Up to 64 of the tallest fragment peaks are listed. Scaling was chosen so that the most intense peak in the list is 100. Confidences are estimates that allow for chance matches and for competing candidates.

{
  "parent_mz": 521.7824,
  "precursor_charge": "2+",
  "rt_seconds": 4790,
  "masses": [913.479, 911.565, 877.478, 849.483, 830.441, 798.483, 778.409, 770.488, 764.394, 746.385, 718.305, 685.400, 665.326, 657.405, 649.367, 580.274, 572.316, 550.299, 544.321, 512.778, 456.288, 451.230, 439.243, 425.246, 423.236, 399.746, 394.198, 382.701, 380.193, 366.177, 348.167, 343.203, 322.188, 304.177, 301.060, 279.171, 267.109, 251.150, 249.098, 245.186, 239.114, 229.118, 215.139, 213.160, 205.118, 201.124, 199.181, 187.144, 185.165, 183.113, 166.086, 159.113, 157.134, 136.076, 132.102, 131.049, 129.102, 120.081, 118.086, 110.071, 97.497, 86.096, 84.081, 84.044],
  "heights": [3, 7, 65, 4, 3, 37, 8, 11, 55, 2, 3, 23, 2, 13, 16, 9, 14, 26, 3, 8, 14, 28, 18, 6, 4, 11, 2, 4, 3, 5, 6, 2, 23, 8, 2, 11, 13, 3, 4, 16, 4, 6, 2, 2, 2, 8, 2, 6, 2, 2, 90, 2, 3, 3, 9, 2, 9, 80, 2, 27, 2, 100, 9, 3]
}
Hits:
* ALHEVVDLF (0.99)
Mods: none; Chemical formula: C49H75N11O14; Theoretical neutral mass: 1041.5495 Da; Source protein: Translation initiation factor eIF2B subunit gamma (EIF2B3, Q9NR50); Position in protein: 113-121; Organism: Homo sapiens
Peak labels:
84.044  imm E-H2O
86.096  imm L/I
110.071  imm H
120.081  imm F
157.134  a2
166.086  y1
201.124  int EV-CO
229.118  int EV
239.114  int HE-CO
249.098  int HE-H2O
251.150  int LH
267.109  int HE
279.171  y2
304.177  b3-H2O
322.188  b3
348.167  int HEV-H2O
366.177  int HEV
380.193  int LHE
382.701  b7 2+
394.198  y3
423.236  a4
439.243  b8 2+
451.230  b4
512.778  prec-H2O 2+
550.299  b5
649.367  b6
746.385  b7-H2O
764.394  b7
849.483  a8
877.478  b8

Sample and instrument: Species of origin: Homo sapiens. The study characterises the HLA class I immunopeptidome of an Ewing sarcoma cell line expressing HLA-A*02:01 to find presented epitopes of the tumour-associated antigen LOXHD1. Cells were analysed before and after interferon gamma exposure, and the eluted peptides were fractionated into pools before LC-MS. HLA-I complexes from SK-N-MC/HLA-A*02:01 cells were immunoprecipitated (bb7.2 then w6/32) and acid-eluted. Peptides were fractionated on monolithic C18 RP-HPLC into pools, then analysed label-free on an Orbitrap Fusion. The peptides went into the measurement without being digested by a protease. Instrument used: Orbitrap Fusion. Fragmentation used: HCD.